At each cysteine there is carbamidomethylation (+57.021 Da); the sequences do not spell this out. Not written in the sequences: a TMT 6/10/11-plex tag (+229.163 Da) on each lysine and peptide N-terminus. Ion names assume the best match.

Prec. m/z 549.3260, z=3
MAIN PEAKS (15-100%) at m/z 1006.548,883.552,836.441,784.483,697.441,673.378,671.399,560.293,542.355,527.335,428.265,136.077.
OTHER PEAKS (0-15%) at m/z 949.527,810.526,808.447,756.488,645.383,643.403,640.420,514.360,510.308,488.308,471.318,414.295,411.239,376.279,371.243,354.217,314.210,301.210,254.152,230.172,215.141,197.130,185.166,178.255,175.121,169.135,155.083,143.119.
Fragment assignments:
136.077	Imm-Y
155.083	internal GP
169.135	internal PV-CO
175.121	y1
197.130	internal PV
230.172	cleaved tag
254.152	internal VGP
354.217	y3-NH3
371.243	y3
411.239	y4-NH3
428.265	y4
510.308	y5-NH3
527.335	y5
560.293	b4
640.420	y6
645.383	a5
673.378	b5
697.441	y7
808.447	a6
810.526	y8
836.441	b6
949.527	b7
1006.548	b8
Best candidate: TGGDIYLGIVGPVR, confident
PTMs: only the fixed ones; Molecular formula: C72[13C]4H125N18[15N]O21; Monoisotopic mass: 1644.9402 Da; Precursor error: +9.7 ppm; Explained intensity: 56%; Cleavages seen: 9 of 13; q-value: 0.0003; Neutral mass: 1644.956 Da; Order not fixed by the main ion series: T1-D4, P12-V13

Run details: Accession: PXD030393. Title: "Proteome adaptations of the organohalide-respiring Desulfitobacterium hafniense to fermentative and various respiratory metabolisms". The sample under study is from Desulfitobacterium hafniense DCB-2. Protease used: trypsin. The measurements used Orbitrap Fusion Lumos as the mass spectrometer and HCD for fragmentation.